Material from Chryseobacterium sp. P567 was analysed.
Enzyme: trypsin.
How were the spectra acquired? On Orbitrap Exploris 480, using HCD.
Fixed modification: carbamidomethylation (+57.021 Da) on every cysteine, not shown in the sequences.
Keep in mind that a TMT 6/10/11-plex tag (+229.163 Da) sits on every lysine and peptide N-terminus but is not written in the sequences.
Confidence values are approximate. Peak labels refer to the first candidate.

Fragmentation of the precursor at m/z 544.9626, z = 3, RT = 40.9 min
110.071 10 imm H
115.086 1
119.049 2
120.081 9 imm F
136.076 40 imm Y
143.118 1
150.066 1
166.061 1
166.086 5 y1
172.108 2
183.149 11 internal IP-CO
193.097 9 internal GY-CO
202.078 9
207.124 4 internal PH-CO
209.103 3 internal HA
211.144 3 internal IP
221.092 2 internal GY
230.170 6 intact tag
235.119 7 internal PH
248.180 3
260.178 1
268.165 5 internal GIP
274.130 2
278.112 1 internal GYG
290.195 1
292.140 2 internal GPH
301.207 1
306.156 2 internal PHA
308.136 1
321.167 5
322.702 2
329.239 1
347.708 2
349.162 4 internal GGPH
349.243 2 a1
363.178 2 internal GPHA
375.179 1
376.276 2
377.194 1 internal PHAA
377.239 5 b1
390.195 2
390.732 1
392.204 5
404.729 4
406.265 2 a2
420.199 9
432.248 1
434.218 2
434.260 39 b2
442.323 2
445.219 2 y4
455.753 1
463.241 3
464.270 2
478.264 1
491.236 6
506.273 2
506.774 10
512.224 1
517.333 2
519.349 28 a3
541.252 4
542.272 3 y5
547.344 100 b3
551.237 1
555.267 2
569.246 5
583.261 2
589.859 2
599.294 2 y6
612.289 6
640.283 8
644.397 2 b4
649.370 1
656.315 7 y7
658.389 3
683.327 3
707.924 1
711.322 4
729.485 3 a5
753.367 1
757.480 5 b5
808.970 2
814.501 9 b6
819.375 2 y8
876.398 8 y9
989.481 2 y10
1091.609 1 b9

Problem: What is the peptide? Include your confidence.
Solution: FGIPLGYGGPHAAF (prob. 0.99)

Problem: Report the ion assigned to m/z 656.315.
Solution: The annotation at m/z 656.315 is y7, which stands for the last 7 residues (GGPHAAF), charge 1+.

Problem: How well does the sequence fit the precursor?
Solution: We calculate m/z 544.9627, so the error is -0.2 ppm.